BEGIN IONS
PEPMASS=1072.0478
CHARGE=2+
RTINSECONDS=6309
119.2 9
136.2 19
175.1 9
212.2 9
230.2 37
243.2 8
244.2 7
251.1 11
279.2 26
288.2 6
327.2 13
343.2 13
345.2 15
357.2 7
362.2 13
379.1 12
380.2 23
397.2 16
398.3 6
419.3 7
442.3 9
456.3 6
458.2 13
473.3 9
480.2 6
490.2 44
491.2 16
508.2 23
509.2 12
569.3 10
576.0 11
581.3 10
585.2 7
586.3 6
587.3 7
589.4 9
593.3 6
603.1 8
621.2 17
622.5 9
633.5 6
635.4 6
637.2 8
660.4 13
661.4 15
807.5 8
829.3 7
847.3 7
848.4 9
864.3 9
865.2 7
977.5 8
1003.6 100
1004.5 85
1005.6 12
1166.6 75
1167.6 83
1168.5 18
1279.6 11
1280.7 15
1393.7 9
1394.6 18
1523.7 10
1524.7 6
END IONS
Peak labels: 175.1 y1 | 288.2 y2 | 419.3 y3 | 589.4 y5 | 660.4 y6 | 807.5 y7 | 1003.6 y9 | 1166.6 y10 | 1279.6 y11 | 1393.7 y12 | 279.2 b2 | 380.2 b3 | 508.2 b4 | 621.2 b5 | 864.3 b7 | 977.5 b8 | 473.3 y4-NH3 | 362.2 b3-H2O | 603.1 b5-H2O | 847.3 b7-NH3 | 251.1 a2 | 480.2 a4 | 593.3 a5 | 490.2 y4 or b4-H2O
Putative IDs:
1. YDTQIENIYPVFAVAMLR (very high, 99%)
PTMs: none
Calculated mass: 2142.0820 Da
Bond coverage: 14 of 17
Protein match: Uncharacterized protein (SPN3US_0103, G5DEJ6)
Species: Salmonella phage

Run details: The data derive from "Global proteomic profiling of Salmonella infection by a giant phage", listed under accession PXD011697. Sample origin: Salmonella phage SPN3US. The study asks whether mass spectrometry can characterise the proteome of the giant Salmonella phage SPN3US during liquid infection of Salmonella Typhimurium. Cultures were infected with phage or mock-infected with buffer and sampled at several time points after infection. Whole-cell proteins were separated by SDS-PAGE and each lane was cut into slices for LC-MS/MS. Conditions of this sample: material: cells; medium: M9CA medium with glucose. Digestion protease: trypsin. Instrument for these spectra: Orbitrap Fusion Lumos. The fragment scans are low resolution (about ±0.5 m/z).